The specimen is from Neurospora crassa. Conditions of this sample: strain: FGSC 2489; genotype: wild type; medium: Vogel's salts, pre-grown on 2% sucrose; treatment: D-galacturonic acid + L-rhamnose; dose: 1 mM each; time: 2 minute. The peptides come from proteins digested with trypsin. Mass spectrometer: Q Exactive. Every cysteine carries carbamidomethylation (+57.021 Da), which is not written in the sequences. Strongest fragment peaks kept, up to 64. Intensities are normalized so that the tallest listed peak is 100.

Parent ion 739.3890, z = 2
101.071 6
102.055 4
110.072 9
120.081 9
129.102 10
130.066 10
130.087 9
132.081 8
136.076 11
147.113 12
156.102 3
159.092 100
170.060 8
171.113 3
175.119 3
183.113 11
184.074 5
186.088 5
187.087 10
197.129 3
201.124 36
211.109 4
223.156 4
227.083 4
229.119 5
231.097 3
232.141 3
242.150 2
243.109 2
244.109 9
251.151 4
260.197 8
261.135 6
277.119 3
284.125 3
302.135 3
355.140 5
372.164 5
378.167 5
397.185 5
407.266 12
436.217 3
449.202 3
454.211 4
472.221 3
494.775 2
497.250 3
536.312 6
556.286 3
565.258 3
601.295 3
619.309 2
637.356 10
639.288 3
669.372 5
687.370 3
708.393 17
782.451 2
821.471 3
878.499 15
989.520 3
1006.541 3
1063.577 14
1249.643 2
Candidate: EVWGQGIATEFLK, 99%
Elemental formula: C69H104N16O20
Monoisotopic mass: 1476.7613 Da
Intensity explained: 72%
Backbone bonds with an ion: 11 of 12
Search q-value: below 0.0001
Neutral mass: 1476.763 Da
Residues the ladder does not order: E1-V2
Ion assignments: 101.071 = Imm-Q, 102.055 = a_1, 120.081 = Imm-F, 129.102 = y_1-H2O, 130.087 = y_1-NH3, 147.113 = y_1, 159.092 = Imm-W, 171.113 = int GI, 186.088 = int GQ, 201.124 = a_2, 211.109 = b_2-H2O, 229.119 = b_2, 231.097 = int TE, 242.150 = int GIA, 243.109 = int GQG, 244.109 = int WG, 260.197 = y_2, 277.119 = int EF, 284.125 = int ATE-H2O, 302.135 = int ATE, 372.164 = int WGQ, 378.167 = int TEF, 397.185 = b_3-H2O, 407.266 = y_3, 449.202 = int ATEF, 454.211 = b_4-H2O, 472.221 = b_4, 494.775 = y_9-H2O++, 536.312 = y_4, 637.356 = y_5, 639.288 = b_6-H2O, 708.393 = y_6, 821.471 = y_7, 878.499 = y_8, 989.520 = y_9-NH3, 1063.577 = y_10